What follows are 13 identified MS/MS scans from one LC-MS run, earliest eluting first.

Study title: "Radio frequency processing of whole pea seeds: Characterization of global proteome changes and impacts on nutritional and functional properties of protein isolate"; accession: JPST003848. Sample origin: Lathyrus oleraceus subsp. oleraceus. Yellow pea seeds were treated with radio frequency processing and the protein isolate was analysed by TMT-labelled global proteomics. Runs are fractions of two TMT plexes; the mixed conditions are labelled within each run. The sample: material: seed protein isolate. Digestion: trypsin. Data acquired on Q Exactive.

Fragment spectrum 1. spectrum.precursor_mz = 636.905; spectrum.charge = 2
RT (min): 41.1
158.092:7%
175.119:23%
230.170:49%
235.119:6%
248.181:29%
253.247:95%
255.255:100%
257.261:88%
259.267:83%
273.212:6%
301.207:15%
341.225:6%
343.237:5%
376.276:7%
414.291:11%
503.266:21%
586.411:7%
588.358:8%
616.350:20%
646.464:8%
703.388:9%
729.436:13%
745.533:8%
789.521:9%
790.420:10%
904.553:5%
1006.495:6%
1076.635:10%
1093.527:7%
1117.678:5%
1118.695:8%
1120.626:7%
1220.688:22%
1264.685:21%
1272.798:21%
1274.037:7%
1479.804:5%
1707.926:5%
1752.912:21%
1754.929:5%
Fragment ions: 376.276 [y1 +K[+229.1629]], 301.207 [b1 +[+229.1629]-A], 414.291 [b2 +L], 273.212 [a1], 1272.798 [p], 230.170 [cleaved tag]
ID: [+229.1629]-ALLNGAQK[+229.1629]
Reliability: fairly confident, 85%

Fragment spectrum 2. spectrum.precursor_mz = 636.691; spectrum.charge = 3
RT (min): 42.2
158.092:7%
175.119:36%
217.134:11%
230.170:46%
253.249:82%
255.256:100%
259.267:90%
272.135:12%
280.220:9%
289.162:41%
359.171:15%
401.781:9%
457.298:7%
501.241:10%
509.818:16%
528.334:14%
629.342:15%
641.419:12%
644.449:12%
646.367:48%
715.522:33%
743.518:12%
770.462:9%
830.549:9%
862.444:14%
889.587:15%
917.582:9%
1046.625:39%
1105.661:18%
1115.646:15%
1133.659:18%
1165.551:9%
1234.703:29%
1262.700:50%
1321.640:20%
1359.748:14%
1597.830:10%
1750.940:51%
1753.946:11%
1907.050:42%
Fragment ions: 175.119 [y1 +R], 646.367 [y5], 862.444 [y7 +SE], 1165.551 [y10 +SSE], 1321.640 [y12 +GV], 644.449 [b2 +[+229.1629]-K[+229.1629]G], 743.518 [b3 +V], 830.549 [b4 +S], 917.582 [b5 +S], 1046.625 [b6 +E], 1133.659 [b7 +S], 1262.700 [b8 +E], 1359.748 [b9 +P], 158.092 [y1-NH3], 629.342 [y5-NH3], 1115.646 [b7-H2O], 715.522 [a3], 889.587 [a5], 1105.661 [a7], 1234.703 [a8], 359.171 [internal PFN], 230.170 [cleaved tag]
ID: [+229.1629]-K[+229.1629]GVSSESEPFNLR
Reliability: fairly confident, 95%

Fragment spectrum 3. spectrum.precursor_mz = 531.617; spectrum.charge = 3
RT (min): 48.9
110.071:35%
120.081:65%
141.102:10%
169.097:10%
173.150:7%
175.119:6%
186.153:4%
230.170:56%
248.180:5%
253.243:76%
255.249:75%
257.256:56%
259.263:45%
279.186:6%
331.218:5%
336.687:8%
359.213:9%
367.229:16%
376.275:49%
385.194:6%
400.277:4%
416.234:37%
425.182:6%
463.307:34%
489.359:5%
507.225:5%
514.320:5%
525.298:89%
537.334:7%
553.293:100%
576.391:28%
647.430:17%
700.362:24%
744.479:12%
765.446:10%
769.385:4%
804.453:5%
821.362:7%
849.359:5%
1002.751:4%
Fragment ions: 376.275 [y1 +K[+229.1629]], 463.307 [y2 +S], 576.391 [y3 +L], 647.430 [y4 +A], 744.479 [y5 +P], 359.213 [b1 +[+229.1629]-E], 416.234 [b2 +G], 553.293 [b3 +H], 700.362 [b4 +F], 849.359 [b5 +C[+45.9877]], 425.182 [b5²⁺], 331.218 [a1], 525.298 [a3], 821.362 [a5], 141.102 [internal PA-CO], 169.097 [internal PA], 110.071 [imm H], 120.081 [imm F], 230.170 [cleaved tag]
ID: [+229.1629]-EGHFC[+45.9877]PALSK[+229.1629]
Reliability: fairly confident, 90%

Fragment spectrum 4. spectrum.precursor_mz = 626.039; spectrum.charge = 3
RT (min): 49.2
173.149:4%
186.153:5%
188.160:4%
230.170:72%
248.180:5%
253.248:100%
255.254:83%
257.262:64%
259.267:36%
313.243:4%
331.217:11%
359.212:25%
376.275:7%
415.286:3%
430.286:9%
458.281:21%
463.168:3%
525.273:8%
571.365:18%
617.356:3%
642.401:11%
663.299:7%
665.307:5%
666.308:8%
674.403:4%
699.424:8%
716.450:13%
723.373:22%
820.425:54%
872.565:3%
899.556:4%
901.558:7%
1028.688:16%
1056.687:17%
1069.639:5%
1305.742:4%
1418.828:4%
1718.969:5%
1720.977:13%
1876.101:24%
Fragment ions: 376.275 [y1 +K[+229.1629]], 525.273 [y2 +C[+45.9877]], 723.373 [y4 +PT], 820.425 [y5 +P], 1305.742 [y8 +AGK[+229.1629]], 1418.828 [y9 +L], 359.212 [b1 +[+229.1629]-E], 458.281 [b2 +V], 571.365 [b3 +L], 642.401 [b4 +A], 699.424 [b5 +G], 1056.687 [b6 +K[+229.1629]], 331.217 [a1], 430.286 [a2], 1028.688 [a6], 1876.101 [p], 230.170 [cleaved tag]
ID: [+229.1629]-EVLAGK[+229.1629]PPTC[+45.9877]K[+229.1629]
Reliability: fairly confident, 90%

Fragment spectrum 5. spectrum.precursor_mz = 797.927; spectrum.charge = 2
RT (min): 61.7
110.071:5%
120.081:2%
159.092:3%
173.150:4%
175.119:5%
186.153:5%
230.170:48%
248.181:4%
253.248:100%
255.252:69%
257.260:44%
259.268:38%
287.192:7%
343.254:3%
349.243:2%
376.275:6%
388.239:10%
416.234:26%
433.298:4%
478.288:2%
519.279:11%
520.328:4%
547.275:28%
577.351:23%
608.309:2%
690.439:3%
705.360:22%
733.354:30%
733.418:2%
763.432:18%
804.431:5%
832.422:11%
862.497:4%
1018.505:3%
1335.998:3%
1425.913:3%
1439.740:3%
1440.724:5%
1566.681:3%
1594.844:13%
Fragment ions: 376.275 [y1 +K[+229.1629]], 433.298 [y2 +G], 520.328 [y3 +S], 577.351 [y4 +G], 763.432 [y5 +W], 862.497 [y6 +V], 287.192 [b1 +[+229.1629]-G], 416.234 [b2 +E], 547.275 [b3 +M], 733.354 [b4 +W], 832.422 [b5 +V], 1018.505 [b6 +W], 388.239 [a2], 519.279 [a3], 705.360 [a4], 804.431 [a5], 1594.844 [p], 159.092 [imm W], 230.170 [cleaved tag]
ID: [+229.1629]-GEMWVWGSGK[+229.1629]
Reliability: confident, 99%

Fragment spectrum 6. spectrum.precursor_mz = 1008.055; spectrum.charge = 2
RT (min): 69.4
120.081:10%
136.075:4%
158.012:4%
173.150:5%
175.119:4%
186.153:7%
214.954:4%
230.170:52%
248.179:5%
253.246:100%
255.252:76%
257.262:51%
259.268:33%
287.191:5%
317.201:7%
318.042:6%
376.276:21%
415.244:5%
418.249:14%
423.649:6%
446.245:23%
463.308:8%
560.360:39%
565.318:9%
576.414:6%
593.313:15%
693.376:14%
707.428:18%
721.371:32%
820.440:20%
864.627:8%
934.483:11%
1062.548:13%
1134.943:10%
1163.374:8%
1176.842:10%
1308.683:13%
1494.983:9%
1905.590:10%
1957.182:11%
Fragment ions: 376.276 [y1 +K[+229.1629]], 463.308 [y2 +S], 560.360 [y3 +P], 707.428 [y4 +F], 317.201 [b1 +[+229.1629]-S], 446.245 [b2 +E], 593.313 [b3 +F], 721.371 [b4 +Q], 820.440 [b5 +V], 934.483 [b6 +N], 1062.548 [b7 +Q], 1308.683 [b9 +VF], 418.249 [a2], 565.318 [a3], 693.376 [a4], 120.081 [imm F], 230.170 [cleaved tag]
ID: [+229.1629]-SEFQVNQVFFPSK[+229.1629]
Reliability: confident, 99%

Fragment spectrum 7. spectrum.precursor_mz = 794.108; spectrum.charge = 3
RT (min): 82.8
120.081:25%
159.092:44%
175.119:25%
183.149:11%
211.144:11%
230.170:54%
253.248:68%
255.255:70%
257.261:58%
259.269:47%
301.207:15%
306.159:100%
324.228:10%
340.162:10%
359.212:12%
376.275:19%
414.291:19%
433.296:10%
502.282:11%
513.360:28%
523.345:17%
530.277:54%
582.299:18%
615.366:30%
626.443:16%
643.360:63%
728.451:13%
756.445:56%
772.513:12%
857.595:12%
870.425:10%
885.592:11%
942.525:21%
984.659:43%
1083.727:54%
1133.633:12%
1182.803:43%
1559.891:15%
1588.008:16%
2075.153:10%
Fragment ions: 175.119 [y1 +R], 306.159 [y2 +M], 359.212 [b1 +[+229.1629]-E], 530.277 [b3 +GN], 643.360 [b4 +L], 756.445 [b5 +I], 942.525 [b6 +W], 2075.153 [b16], 870.425 [y7-NH3], 502.282 [a3], 615.366 [a4], 728.451 [a5], 324.228 [internal PLL], 159.092 [imm W], 230.170 [cleaved tag]
ID: [+229.1629]-EGNLIWPLLLDNVRPDMR
Reliability: fairly confident, 90%

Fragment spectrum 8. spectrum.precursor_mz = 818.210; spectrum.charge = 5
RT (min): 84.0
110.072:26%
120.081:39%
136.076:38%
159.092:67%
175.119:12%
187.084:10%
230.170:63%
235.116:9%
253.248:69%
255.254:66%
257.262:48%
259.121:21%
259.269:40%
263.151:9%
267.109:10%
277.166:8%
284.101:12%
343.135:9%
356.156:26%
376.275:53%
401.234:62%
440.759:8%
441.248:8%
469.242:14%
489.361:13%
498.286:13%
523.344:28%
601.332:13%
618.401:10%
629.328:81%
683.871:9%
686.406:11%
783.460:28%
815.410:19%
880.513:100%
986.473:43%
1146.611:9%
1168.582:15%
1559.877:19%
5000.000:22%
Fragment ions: 376.275 [y1 +K[+229.1629]], 523.344 [y2 +F], 686.406 [y3 +Y], 783.460 [y4 +P], 880.513 [y5 +P], 440.759 [y5²⁺], 1146.611 [y7 +HE], 401.234 [b2 +[+229.1629]-GN], 498.286 [b3 +P], 629.328 [b4 +M], 815.410 [b5 +W], 986.473 [b7 +NG], 1168.582 [b9-H2O], 601.332 [a4], 267.109 [internal HE], 356.156 [internal PSGN], 469.242 [internal PSGNL], 110.072 [imm H], 120.081 [imm F], 136.076 [imm Y], 159.092 [imm W], 230.170 [cleaved tag]
ID: [+229.1629]-GNPMWNGLSVPSGNLYAWDSTSTYIHEPPYFK[+229.1629]
Reliability: fairly confident, 90%

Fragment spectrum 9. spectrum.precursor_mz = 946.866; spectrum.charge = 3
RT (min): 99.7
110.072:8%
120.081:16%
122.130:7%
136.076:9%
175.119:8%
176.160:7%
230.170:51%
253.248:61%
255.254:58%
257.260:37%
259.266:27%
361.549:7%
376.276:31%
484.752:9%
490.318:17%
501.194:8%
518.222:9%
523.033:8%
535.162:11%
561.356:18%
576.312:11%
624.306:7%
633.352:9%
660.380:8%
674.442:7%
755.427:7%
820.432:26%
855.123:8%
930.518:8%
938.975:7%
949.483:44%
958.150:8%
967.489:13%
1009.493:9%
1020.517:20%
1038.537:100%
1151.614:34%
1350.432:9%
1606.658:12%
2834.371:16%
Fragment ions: 376.276 [y1 +K[+229.1629]], 490.318 [y2 +N], 561.356 [y3 +A], 674.442 [y4 +L], 967.489 [b7], 1038.537 [b8 +A], 1151.614 [b9 +L], 820.432 [b6-H2O], 949.483 [b7-H2O], 1020.517 [b8-H2O], 120.081 [imm F], 230.170 [cleaved tag]
ID: [+229.1629]-FTTTGTEALLMGVLVEGTNLANK[+229.1629]
Reliability: fairly confident, 90%

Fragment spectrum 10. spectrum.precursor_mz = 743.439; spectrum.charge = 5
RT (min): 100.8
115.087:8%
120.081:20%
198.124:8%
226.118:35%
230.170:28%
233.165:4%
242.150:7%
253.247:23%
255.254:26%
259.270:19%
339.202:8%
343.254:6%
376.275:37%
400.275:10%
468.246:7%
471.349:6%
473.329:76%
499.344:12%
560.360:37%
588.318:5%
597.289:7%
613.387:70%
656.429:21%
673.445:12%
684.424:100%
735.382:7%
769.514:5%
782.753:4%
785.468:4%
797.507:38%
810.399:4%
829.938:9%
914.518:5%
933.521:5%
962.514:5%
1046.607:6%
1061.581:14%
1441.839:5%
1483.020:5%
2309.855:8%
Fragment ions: 376.275 [y1 +K[+229.1629]], 473.329 [y2 +P], 560.360 [y3 +S], 673.445 [y4 +L], 343.254 [b1 +[+229.1629]-I], 400.275 [b2 +G], 499.344 [b3 +V], 613.387 [b4 +N], 684.424 [b5 +A], 797.507 [b6 +I], 471.349 [a3], 656.429 [a5], 769.514 [a6], 198.124 [internal PQ-CO], 226.118 [internal PQ], 242.150 [internal QI], 339.202 [internal IPQ], 468.246 [internal PQIE], 588.318 [internal K[+229.1629]DD], 597.289 [internal PQIEE], 735.382 [internal FK[+229.1629]DD], 120.081 [imm F], 230.170 [cleaved tag]
ID: [+229.1629]-IGVNAIPQIEEVNIFK[+229.1629]DDVVIQFLSPK[+229.1629]
Reliability: fairly confident, 90%

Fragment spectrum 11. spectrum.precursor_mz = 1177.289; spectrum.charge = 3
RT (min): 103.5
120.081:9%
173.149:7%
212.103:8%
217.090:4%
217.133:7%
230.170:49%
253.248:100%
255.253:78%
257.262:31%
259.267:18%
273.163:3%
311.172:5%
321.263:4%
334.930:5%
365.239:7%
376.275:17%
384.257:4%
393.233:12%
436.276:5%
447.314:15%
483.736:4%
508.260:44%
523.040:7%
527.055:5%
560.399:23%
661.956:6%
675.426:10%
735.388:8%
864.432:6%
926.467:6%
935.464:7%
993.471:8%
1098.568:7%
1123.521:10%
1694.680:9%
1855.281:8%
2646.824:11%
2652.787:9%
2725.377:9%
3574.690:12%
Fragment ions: 376.275 [y1 +K[+229.1629]], 447.314 [y2 +A], 560.399 [y3 +L], 675.426 [y4 +D], 393.233 [b1 +[+229.1629]-Y], 508.260 [b2 +D], 735.388 [b4 +IN], 864.432 [b5 +E], 993.471 [b6 +E], 935.464 [b13²⁺], 926.467 [b13-H2O²⁺], 365.239 [a1], 311.172 [internal PNV], 120.081 [imm F], 230.170 [cleaved tag]
ID: [+229.1629]-YDINEEELRPFFSLPNVMNGLFDLAK[+229.1629]
Reliability: fairly confident, 90%

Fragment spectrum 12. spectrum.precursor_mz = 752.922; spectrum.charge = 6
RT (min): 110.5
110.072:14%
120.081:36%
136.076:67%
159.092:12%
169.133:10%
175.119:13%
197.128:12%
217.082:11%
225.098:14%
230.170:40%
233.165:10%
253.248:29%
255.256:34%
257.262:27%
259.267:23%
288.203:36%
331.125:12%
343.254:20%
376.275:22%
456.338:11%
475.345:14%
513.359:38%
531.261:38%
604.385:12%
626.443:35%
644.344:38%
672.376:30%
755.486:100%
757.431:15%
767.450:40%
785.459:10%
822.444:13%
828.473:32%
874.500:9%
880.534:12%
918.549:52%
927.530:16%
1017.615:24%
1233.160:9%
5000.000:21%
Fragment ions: 376.275 [y1 +K[+229.1629]], 475.345 [y2 +V], 604.385 [y3 +E], 767.450 [y4 +Y], 880.534 [y5 +L], 1233.160 [y16²⁺], 822.444 [y16³⁺], 343.254 [b1 +[+229.1629]-L], 456.338 [b2 +I], 513.359 [b3 +G], 626.443 [b4 +L], 755.486 [b5 +E], 918.549 [b6 +Y], 1017.615 [b7 +V], 217.082 [internal SE], 225.098 [internal HS], 331.125 [internal SEN], 110.072 [imm H], 120.081 [imm F], 136.076 [imm Y], 159.092 [imm W], 230.170 [cleaved tag]
ID: [+229.1629]-LIGLEYVISENLFLTLPDEEK[+229.1629]PLWHSHLYEVK[+229.1629]
Reliability: fairly confident, 90%

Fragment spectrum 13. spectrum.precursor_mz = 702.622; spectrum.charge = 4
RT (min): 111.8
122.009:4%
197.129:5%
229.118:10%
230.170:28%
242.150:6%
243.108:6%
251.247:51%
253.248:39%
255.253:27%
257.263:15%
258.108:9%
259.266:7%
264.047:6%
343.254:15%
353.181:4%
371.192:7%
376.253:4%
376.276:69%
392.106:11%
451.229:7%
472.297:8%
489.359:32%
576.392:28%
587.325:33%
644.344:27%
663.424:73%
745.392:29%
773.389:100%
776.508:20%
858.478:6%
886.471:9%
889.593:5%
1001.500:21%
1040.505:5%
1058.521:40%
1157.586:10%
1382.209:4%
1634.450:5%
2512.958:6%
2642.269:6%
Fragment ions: 376.276 [y1 +K[+229.1629]], 489.359 [y2 +L], 576.392 [y3 +S], 663.424 [y4 +S], 776.508 [y5 +I], 889.593 [y6 +L], 343.254 [b1 +[+229.1629]-L], 472.297 [b2 +E], 587.325 [b3 +D], 644.344 [b4 +G], 773.389 [b5 +E], 886.471 [b6 +L], 1001.500 [b7 +D], 1058.521 [b8 +G], 1157.586 [b9 +V], 1040.505 [b8-H2O], 745.392 [a5], 858.478 [a6], 229.118 [internal LD], 242.150 [internal QL], 243.108 [internal NQ], 258.108 [internal QE], 264.047 [internal C[+45.9877]N], 353.181 [internal LQE-H2O], 371.192 [internal LQE], 392.106 [internal C[+45.9877]NQ], 230.170 [cleaved tag]
ID: [+229.1629]-LEDGELDGVC[+45.9877]NQLQELISSLK[+229.1629]
Reliability: fairly confident, 90%